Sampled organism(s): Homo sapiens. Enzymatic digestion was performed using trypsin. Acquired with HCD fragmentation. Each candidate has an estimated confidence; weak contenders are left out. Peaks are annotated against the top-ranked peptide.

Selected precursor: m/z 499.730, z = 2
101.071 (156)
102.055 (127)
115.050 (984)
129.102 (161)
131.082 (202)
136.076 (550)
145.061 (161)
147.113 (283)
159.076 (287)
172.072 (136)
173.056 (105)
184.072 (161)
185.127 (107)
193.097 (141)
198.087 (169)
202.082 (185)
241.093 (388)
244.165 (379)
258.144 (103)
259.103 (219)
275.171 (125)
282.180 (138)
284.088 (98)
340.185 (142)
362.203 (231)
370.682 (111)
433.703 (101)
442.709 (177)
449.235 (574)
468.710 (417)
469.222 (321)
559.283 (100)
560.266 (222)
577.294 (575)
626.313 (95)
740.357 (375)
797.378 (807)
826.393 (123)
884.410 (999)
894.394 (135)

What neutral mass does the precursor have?
997.445 Da, where the mass equals 2 times (m/z − 1.00728).

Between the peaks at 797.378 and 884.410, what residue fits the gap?
The match is serine (S): gap 87.032, residue mass 87.032.

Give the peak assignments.
101.071 is imm Q, 115.050 is b1, 129.102 is y1-H2O, 136.076 is imm Y, 145.061 is internal SG, 147.113 is y1, 184.072 is b2-H2O, 202.082 is b2, 241.093 is b3-H2O, 258.144 is y2-NH3, 259.103 is b3, 275.171 is y2, 362.203 is y3, 370.682 is y6^2, 433.703 is y8-H2O^2, 442.709 is y8^2, 449.235 is y4, 559.283 is y5-H2O, 560.266 is y5-NH3, 577.294 is y5, 740.357 is y6, 797.378 is y7, 884.410 is y8

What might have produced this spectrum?
[Carbamyl]-ASGYQSSQK
Conf.: very strong, 99%

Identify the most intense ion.
What appears at m/z 884.410 is y8, namely the last 8 residues (SGYQSSQK), charge 1+.

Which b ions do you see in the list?
b1, b2 and b3.